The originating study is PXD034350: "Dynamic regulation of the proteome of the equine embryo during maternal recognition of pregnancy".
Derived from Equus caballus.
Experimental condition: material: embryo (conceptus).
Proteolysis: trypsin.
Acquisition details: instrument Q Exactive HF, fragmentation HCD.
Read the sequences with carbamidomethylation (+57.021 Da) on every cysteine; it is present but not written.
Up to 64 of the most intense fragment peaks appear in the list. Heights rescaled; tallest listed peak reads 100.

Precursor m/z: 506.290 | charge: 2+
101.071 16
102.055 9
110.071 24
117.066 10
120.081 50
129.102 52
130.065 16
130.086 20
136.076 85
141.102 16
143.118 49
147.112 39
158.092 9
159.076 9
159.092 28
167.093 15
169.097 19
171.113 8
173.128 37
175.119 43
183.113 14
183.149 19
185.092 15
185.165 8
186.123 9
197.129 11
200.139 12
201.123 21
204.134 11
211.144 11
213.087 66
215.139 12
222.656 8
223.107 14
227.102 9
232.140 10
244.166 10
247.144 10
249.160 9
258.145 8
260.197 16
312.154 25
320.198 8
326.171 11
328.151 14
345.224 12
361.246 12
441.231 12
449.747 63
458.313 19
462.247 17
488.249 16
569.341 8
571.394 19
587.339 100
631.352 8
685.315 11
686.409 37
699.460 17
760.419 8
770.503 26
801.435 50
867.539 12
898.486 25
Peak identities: 147.112 = y1 | 260.197 = y2 | 361.246 = y3 | 587.339 = y5 | 686.409 = y6 | 801.435 = y7 | 898.486 = y8 | 449.747 = y8^2 | 211.144 = b2 | 326.171 = b3 | 129.102 = y1-H2O | 130.086 = y1-NH3 | 441.231 = y8-NH3^2 | 183.149 = a2 | 312.154 = int(PDV) | 328.151 = int(PET) | 102.055 = immonium E
Sequence: LPDVPETLK
Estimated confidence: high, 99%
Chemical formula: C46H78N10O15 | Theoretical neutral mass: 1010.5648 Da | Matched intensity: 37% | Cleavages seen: 7 of 8 | Protein: Large ribosomal subunit protein uL30 (RPL7, A0A3Q2IA43) | Precursor neutral mass: 1010.565 Da | Residues whose order the peaks leave open: P5-E6